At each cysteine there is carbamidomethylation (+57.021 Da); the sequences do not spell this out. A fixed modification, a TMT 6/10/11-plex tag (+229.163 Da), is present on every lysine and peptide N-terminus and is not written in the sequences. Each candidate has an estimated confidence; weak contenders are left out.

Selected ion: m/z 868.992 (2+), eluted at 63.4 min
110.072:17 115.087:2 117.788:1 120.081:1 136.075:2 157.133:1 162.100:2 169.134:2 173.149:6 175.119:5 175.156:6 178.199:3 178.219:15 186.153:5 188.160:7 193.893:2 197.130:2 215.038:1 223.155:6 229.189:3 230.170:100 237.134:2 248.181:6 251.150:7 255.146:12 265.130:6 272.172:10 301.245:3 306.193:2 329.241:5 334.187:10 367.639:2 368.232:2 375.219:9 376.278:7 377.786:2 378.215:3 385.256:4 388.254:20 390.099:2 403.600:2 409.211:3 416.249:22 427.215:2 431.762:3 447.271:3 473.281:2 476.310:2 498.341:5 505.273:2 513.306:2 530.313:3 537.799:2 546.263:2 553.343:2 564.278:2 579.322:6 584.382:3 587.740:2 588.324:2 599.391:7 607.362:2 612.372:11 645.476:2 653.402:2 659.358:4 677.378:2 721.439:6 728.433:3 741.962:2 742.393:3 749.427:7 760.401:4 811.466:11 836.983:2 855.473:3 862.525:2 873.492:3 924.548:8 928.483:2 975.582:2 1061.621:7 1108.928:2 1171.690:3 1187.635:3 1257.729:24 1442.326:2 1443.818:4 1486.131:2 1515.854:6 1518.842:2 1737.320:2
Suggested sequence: WPVHLM(ox)ETLLPR - secure, 99%
Chemical formula: C78[13C]4H130N19[15N]O19S
Monoisotopic mass: 1735.9646 Da
Bonds covered: 11 of 11
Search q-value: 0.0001
From protein: Glycogen phosphorylase, muscle form (Pygm, Q9WUB3)
Position in protein: 388-399
Organism: Mus musculus
Precursor neutral mass: 1735.969 Da
Peak labels: cleaved tag 230.170, y11-CH4SO 1257.729, b1 416.249, a1 388.254, Imm-H 110.072, y2-NH3 255.146, b3 612.372, y7-CH4SO 811.466, y2 272.172, internal PVH 334.187, y8-CH4SO 924.548, y5 599.391, b4 749.427, a4 721.439, y1 175.119, y4 498.341, y3 385.256, internal PVHL 447.271, a3 584.382, y6 728.433, b2 513.306, b6++ 505.273, b5 862.525, y3-NH3 368.232

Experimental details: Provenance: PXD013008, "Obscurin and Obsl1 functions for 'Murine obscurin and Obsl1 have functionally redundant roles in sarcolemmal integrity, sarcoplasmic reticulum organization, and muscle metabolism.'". The sample originates from Mus musculus. Sample conditions: run type: fraction series; material: soleus muscle. Digestion enzyme: trypsin. Spectra were recorded on LTQ Orbitrap Elite using HCD fragmentation.